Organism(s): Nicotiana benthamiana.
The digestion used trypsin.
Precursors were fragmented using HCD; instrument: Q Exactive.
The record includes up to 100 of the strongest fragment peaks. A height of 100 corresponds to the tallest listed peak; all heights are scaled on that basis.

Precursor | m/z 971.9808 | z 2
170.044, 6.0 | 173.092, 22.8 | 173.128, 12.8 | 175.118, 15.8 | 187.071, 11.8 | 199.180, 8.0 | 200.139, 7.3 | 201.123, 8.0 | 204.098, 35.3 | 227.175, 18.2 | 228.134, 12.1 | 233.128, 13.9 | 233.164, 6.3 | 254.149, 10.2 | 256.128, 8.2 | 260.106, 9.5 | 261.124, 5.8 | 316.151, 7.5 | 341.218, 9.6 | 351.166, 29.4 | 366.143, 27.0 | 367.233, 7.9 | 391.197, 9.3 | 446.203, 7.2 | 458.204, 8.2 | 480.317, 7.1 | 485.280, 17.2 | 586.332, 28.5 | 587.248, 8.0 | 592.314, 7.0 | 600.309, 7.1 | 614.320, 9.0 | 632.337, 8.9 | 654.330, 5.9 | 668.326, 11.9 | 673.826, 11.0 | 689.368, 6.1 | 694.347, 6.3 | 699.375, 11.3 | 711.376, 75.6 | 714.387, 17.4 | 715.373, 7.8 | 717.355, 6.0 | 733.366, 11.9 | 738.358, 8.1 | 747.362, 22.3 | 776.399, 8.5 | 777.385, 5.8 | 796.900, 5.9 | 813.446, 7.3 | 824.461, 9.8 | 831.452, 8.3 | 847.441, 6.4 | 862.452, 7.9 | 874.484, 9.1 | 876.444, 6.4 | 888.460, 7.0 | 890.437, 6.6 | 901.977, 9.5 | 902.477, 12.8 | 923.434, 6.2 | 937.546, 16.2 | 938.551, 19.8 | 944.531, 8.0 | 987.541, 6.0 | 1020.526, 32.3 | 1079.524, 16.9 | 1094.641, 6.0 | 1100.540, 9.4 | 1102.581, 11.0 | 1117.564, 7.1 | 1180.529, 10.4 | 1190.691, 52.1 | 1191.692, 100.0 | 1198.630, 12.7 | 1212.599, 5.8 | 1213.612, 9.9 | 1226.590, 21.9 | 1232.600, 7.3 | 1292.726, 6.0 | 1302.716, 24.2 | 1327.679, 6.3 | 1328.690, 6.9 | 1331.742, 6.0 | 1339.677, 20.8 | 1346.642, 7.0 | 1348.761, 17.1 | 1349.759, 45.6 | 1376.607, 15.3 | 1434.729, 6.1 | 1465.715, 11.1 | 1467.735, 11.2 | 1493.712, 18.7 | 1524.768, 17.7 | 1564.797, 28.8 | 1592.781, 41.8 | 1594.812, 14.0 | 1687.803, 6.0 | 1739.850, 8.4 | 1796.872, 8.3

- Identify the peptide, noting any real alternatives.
  TGPYGQIFRPDNFVFGQ (prob. 0.99)

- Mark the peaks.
  187.071 = y_2-NH3 | 204.098 = y_2 | 228.134 = a_3 | 256.128 = b_3 | 351.166 = y_3 | 446.203 = int. PYGQ | 458.204 = b_5-H2O | 587.248 = b_6-NH3 | 673.826 = b_12²⁺ | 717.355 = b_7 | 738.358 = b_13-H2O²⁺ | 747.362 = b_13²⁺ | 796.900 = b_14²⁺ | 890.437 = b_16-NH3²⁺ | 923.434 = y_8 | 1020.526 = b_9 | 1079.524 = y_9 | 1100.540 = b_10-NH3 | 1117.564 = b_10 | 1226.590 = y_10 | 1232.600 = b_11 | 1339.677 = y_11 | 1346.642 = b_12 | 1465.715 = a_13 | 1467.735 = y_12 | 1493.712 = b_13 | 1524.768 = y_13 | 1564.797 = a_14 | 1592.781 = b_14 | 1687.803 = y_14 | 1739.850 = b_15 | 1796.872 = b_16

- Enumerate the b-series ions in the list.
  b3, b7, b9, b10, b11, b12, b13, b14, b15 and b16.

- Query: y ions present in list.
  y2, y3, y8, y9, y10, y11, y12, y13 and y14.

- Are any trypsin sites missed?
  No site was missed.